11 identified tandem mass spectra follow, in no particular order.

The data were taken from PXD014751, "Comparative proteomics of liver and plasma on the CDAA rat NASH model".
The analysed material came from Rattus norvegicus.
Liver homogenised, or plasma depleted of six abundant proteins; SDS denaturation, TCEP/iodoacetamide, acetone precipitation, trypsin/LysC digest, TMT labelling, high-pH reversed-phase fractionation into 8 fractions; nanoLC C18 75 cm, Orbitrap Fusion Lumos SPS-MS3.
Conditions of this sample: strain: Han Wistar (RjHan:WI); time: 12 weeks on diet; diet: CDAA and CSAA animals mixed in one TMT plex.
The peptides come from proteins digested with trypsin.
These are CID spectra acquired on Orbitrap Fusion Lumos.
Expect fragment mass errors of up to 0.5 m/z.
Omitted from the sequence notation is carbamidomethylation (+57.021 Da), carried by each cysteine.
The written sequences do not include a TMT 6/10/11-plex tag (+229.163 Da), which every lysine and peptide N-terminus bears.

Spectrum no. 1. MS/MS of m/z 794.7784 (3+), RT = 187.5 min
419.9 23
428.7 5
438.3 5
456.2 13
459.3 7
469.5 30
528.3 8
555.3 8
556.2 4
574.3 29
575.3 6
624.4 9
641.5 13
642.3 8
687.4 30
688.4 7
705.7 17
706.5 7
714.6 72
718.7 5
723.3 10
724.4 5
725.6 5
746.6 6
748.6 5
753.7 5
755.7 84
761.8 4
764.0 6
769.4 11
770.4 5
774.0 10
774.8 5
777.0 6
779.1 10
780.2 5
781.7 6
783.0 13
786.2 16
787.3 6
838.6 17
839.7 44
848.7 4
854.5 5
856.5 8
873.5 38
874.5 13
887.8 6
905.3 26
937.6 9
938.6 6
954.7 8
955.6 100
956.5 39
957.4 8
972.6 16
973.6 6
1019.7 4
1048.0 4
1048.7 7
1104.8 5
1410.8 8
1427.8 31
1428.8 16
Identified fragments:
459.3 → y4
574.3 → y5 +D
687.4 → y6 +L
873.5 → y8 +SV
972.6 → y9 +V
1427.8 → y13
714.6 → y13 2+
764.0 → y14 2+ +V
528.3 → b3 +VQA
641.5 → b4 +L
856.5 → b6 +QS
955.6 → b7 +V
1410.8 → b11
755.7 → b12 2+ +V
848.7 → b14 2+ +SV
905.3 → b15 2+ +L
1019.7 → b17 2+ +DN
1048.0 → b18 2+ +G
1104.8 → b19 2+ +L
624.4 → b4-NH3
838.6 → b6-H2O
937.6 → b7-H2O
746.6 → b12-H2O 2+
839.7 → b14-H2O 2+
769.4 → b5 or y7-NH3
575.3 → y5 isotope
688.4 → y6 isotope
874.5 → y8 isotope
956.5 → b7 isotope
973.6 → y9 isotope
1428.8 → y13 isotope
Interpretation: VQALQSVPETQVSVLDNGLR
Match probability: 99%
Next best: none
Precursor error: +0.7 ppm | Backbone bonds with an ion: 12 of 19 | Species: Rattus norvegicus

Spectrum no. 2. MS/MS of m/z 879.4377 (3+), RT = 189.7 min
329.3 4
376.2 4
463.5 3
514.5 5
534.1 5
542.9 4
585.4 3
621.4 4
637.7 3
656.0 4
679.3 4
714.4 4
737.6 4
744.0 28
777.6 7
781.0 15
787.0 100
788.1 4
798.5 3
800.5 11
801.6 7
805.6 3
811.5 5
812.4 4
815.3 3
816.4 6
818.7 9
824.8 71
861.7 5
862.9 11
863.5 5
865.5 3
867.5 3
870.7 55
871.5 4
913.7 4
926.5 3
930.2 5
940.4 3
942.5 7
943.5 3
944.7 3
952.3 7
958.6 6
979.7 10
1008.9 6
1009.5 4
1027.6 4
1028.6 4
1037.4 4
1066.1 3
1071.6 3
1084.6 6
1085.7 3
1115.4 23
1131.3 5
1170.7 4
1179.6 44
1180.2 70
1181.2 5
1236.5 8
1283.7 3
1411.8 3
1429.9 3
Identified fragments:
679.3 → y5
805.6 → y13 2+
913.7 → y15 2+ +DT
811.5 → b7
926.5 → b8 +D
1027.6 → b9 +T
1084.6 → b10 +G
656.0 → b12 2+ +PE
737.6 → b13 2+ +Y
865.5 → b15 2+ +QQ
930.2 → b16 2+ +E
979.7 → b17 2+ +V
1115.4 → b19 2+ +DR
1179.6 → b20 2+ +E
1009.5 → b9-H2O
1085.7 → b10 isotope
Interpretation: LASGGPVDTGPEYQQEVDRELF
Match probability: 90%
Next best: none
Precursor error: -2.1 ppm | Backbone bonds with an ion: 11 of 21 | Species: Rattus norvegicus

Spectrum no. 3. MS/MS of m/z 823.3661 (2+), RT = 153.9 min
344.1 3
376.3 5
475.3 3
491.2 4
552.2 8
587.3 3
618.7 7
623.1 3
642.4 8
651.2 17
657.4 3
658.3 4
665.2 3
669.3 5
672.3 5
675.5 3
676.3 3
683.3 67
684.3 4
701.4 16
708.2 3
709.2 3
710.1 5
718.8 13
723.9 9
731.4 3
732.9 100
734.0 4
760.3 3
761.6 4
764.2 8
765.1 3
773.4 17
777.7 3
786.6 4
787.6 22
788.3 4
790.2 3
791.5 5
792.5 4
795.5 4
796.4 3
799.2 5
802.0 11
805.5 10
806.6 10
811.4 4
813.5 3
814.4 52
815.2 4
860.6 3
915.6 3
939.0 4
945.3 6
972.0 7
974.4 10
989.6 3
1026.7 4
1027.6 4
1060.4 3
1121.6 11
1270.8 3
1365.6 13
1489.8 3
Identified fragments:
672.3 → y5
945.3 → y7 +IC
701.4 → b5
974.4 → b7 +IC
1121.6 → b8 +M(+15.99)
1365.6 → b10 +DE
683.3 → b5-H2O
Interpretation: AGDEVICM(+15.99)DEVY
Match probability: 85%
Next best: another sequence or form, 15%
Precursor error: -2.3 ppm | Backbone bonds with an ion: 4 of 11 | Species: Rattus norvegicus

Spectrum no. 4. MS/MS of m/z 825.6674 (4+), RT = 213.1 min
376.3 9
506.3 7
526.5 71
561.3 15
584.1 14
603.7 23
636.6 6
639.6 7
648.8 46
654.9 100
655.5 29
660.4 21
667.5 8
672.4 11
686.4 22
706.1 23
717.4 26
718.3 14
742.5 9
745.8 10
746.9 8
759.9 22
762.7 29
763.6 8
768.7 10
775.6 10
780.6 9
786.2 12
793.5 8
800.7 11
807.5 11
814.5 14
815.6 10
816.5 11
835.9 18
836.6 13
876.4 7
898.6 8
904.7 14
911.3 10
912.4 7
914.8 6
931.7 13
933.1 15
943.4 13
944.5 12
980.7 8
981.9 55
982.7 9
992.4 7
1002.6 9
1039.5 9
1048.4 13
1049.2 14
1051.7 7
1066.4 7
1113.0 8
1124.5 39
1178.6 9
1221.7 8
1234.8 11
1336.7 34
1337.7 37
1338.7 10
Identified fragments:
376.3 → y1 +K
1051.7 → y5
526.5 → y5 2+
584.1 → y6 2+ +N(+0.98)
706.1 → y8 2+ +DE
762.7 → y9 2+ +L
904.7 → y11 2+ +HF
933.1 → y12 2+ +G
981.9 → y13 2+ +P
654.9 → y13 3+
1039.5 → y14 2+ +D
1113.0 → y15 2+ +F
786.2 → y16 3+ +M
931.7 → y20 3+
980.7 → y21 3+ +F
506.3 → b2 +EF
717.4 → b4 +PN
1221.7 → b8
1336.7 → b9 +D
745.8 → b11 2+ +PG
603.7 → y11 3+ or b3
648.8 → y7 2+ or y13-H2O 3+
814.5 → b5 or b12 2+
718.3 → b4 isotope
Interpretation: EFPNPEMFDPGHFLDEN(+0.98)GNFKK via the M+2 peak
Match probability: 90%
Next best: none
Backbone bonds with an ion: 14 of 21

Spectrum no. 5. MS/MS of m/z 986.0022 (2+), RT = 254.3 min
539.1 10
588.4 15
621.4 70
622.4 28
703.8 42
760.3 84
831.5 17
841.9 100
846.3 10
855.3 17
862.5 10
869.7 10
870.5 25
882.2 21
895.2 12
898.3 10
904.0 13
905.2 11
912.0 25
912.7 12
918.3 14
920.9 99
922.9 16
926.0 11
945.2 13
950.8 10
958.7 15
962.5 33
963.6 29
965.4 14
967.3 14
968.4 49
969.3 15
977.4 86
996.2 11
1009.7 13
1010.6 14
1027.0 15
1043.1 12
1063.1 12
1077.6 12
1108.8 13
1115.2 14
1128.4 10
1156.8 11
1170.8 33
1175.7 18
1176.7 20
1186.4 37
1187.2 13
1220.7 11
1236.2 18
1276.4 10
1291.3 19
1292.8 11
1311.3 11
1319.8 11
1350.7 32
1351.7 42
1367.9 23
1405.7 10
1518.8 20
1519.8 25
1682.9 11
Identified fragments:
1350.7 → y12
621.4 → b3 +DLY
831.5 → b5 +PL
962.5 → b6 +M
1175.7 → b8 +NV
1405.7 → b10 +DD
1518.8 → b11 +L
977.4 → precursor-H2O 2+
622.4 → b3 isotope
Interpretation: DLYPLMNVDDLYGTL
Match probability: 99%
Next best: none
Precursor error: -0.6 ppm | Backbone bonds with an ion: 6 of 14 | Species: Rattus norvegicus

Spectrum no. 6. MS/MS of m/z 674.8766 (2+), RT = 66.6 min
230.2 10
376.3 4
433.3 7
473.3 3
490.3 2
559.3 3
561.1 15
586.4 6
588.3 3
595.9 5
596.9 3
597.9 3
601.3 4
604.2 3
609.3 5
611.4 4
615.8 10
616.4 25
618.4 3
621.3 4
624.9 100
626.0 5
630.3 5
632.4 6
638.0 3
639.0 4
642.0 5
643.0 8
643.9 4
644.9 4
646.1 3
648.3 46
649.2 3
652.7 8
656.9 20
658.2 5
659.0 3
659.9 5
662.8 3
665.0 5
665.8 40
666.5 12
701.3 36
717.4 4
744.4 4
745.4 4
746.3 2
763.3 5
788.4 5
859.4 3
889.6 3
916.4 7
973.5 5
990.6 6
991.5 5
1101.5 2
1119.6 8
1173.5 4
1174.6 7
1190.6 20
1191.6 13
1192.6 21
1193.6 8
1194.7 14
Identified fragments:
376.3 → y1 +K
490.3 → y2 +N
561.1 → y3 +A
632.4 → y4 +A
889.6 → y6 +QE
990.6 → y7 +T
588.3 → b3 +ETQ
717.4 → b4 +E
788.4 → b5 +A
859.4 → b6 +A
473.3 → y2-NH3
744.4 → y5-NH3
665.8 → precursor-H2O 2+
Interpretation: ETQEAANK
Match probability: 99%
Next best: none
Precursor error: -1.0 ppm | Backbone bonds with an ion: 7 of 7

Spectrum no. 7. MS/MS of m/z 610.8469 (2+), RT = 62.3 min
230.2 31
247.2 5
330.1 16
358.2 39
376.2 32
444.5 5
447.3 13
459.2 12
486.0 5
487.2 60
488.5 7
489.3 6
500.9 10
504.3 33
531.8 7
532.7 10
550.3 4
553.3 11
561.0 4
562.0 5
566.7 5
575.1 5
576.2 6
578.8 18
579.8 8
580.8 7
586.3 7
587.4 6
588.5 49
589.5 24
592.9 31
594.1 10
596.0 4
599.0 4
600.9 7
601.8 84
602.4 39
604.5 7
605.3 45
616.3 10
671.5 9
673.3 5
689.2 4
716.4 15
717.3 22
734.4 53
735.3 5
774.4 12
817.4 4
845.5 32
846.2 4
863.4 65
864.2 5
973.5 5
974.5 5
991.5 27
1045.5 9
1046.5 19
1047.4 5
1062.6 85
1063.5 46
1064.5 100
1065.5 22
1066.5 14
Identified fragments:
376.2 → y1 +K
447.3 → y2 +A
504.3 → y3 +G
605.3 → y4 +T
734.4 → y5 +E
863.4 → y6 +E
358.2 → b1 +Q
487.2 → b2 +E
616.3 → b3 +E
717.3 → b4 +T
774.4 → b5 +G
845.5 → b6 +A
716.4 → y5-H2O
330.1 → a1
459.2 → a2
817.4 → a6
601.8 → precursor-H2O 2+
735.3 → y5 isotope
Interpretation: QEETGAK
Match probability: 99%
Next best: none
Precursor error: -1.8 ppm | Backbone bonds with an ion: 6 of 6

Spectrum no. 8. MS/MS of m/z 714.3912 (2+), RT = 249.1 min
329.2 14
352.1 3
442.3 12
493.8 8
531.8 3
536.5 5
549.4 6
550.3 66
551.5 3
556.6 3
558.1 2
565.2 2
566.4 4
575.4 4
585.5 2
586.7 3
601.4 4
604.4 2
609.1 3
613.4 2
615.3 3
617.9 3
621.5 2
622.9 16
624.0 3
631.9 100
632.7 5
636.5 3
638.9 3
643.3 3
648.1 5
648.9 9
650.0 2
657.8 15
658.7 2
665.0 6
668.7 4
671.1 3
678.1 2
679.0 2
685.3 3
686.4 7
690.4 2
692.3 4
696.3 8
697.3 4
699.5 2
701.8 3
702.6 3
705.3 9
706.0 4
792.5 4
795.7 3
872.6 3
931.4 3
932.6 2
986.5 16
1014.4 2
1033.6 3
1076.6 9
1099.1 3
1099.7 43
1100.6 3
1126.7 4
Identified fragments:
685.3 → y5
986.5 → y8 +PGF
872.6 → b6
329.2 → y2 or b1
442.3 → y3 or b2
1099.7 → b8 or y9
705.3 → precursor-H2O 2+
Interpretation: VLPGFENIYF
Match probability: 98%
Next best: none
Precursor error: -1.5 ppm | Backbone bonds with an ion: 3 of 9

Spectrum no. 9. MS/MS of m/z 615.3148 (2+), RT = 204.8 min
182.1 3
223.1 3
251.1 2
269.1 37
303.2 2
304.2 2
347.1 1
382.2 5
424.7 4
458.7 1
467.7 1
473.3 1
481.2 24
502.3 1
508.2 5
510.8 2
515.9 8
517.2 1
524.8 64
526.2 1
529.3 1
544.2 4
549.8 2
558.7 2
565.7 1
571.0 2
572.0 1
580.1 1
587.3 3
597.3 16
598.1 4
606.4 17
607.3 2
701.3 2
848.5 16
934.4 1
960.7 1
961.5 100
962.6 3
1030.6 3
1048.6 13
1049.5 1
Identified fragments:
182.1 → y1 +Y
269.1 → y2 +S
382.2 → y3 +I
701.3 → b4
848.5 → b5 +F
961.5 → b6 +I
1048.6 → b7 +S
251.1 → y2-H2O
1030.6 → b7-H2O
606.4 → precursor-H2O 2+
962.6 → b6 isotope
1049.5 → b7 isotope
Interpretation: ELNDFISY
Match probability: 98%
Next best: none
Precursor error: -2.3 ppm | Backbone bonds with an ion: 4 of 7 | Species: Rattus norvegicus

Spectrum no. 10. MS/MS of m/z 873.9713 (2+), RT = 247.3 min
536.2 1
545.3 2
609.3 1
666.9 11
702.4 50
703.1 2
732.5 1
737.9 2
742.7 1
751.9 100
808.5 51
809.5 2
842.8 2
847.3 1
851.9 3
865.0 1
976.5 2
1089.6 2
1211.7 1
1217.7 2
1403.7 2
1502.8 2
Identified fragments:
732.5 → b4
976.5 → b6 +DE
1089.6 → b7 +L
545.3 → b7 2+
1217.7 → b8 +Q
666.9 → b9 2+ +D
1403.7 → b10 +A
1502.8 → b11 +V
Interpretation: M(+15.99)LLEDELQDAVLL
Match probability: 90%
Next best: none
Precursor error: -2.5 ppm | Backbone bonds with an ion: 7 of 12 | Species: Rattus norvegicus

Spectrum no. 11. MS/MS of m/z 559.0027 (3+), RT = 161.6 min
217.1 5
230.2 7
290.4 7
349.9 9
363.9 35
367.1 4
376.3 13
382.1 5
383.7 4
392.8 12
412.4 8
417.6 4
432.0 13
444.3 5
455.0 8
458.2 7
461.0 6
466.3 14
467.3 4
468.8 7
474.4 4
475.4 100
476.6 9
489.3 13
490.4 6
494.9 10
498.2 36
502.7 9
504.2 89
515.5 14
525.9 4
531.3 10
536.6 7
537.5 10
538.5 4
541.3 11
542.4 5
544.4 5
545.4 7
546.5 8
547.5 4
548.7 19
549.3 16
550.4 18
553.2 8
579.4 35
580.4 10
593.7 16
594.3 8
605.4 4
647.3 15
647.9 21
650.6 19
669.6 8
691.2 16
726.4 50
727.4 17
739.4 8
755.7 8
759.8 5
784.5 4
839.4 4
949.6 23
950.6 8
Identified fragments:
382.1 → y3 +SEF
739.4 → y4 +K
949.6 → y6 +PL
475.4 → y6 2+
548.7 → y7 2+ +F
605.4 → y8 2+ +L
367.1 → b1 +H
466.3 → b2 +V
579.4 → b3 +L
290.4 → b3 2+
726.4 → b4 +F
363.9 → b4 2+
412.4 → b5 2+ +P
468.8 → b6 2+ +L
647.9 → b7 2+ +K
691.2 → b8 2+ +S
755.7 → b9 2+ +E
504.2 → b9 3+
467.3 → b2 isotope
580.4 → b3 isotope
727.4 → b4 isotope
950.6 → y6 isotope
Interpretation: HVLFPLKSEF
Match probability: 99%
Next best: none
Precursor error: -2.9 ppm | Backbone bonds with an ion: 9 of 9 | Species: Rattus norvegicus